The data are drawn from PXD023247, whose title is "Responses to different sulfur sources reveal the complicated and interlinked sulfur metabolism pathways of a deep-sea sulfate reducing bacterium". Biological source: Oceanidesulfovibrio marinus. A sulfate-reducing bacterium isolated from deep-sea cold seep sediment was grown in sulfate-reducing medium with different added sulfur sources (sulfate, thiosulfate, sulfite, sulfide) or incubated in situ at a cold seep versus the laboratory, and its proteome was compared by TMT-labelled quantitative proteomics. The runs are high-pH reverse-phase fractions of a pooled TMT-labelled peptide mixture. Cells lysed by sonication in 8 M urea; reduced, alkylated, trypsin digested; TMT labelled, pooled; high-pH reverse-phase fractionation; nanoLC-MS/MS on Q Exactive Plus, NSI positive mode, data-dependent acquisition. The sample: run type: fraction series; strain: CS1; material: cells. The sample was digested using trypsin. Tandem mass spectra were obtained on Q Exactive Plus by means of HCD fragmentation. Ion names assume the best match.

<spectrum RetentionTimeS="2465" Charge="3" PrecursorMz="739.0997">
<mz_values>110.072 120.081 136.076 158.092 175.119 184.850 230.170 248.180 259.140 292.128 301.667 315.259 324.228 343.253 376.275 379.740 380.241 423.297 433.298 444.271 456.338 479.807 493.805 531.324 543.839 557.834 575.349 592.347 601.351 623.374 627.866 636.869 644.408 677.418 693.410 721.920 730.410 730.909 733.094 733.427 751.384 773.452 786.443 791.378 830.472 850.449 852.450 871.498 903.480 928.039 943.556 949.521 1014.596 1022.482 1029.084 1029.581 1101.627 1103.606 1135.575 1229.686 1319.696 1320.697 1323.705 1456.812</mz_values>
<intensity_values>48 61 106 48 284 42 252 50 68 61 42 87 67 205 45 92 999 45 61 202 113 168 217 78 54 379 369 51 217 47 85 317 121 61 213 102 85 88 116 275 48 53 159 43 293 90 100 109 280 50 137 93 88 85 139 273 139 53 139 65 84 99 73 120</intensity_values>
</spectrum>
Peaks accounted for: 175.119 y1 +R | 531.324 y5 | 644.408 y6 +I | 773.452 y7 +E | 830.472 y8 +G | 943.556 y9 +L | 1014.596 y10 +A | 1101.627 y11 +S | 1229.686 y12 +Q | 1456.812 y14 +QV | 380.241 b3 2+ +(+229.16)-GK(+229.16)D | 444.271 b4 2+ +Q | 493.805 b5 2+ +V | 557.834 b6 2+ +Q | 601.351 b7 2+ +S | 636.869 b8 2+ +A | 693.410 b9 2+ +L | 721.920 b10 2+ +G | 786.443 b11 2+ +E | 871.498 b13 2+ +IG | 928.039 b14 2+ +L | 158.092 y1-NH3 | 592.347 b7-H2O 2+ | 627.866 b8-H2O 2+ | 733.094 prec-H2O 3+ | 733.427 prec-NH3 3+ | 230.170 tag ion
Candidates, best first:
1. (+229.16)-GK(+229.16)DQVQSALGEIGLVSR [almost certain, 99%]
Elemental formula: C90[13C]8H169N25[15N]2O30
Theoretical neutral mass: 2214.2738 Da
Matched intensity: 59%
Cleavages seen: 13 of 16
Protein's organism: Oceanidesulfovibrio marinus
Precursor neutral mass: 2214.277 Da
Residues the ladder does not order: G1-D3, V15-S16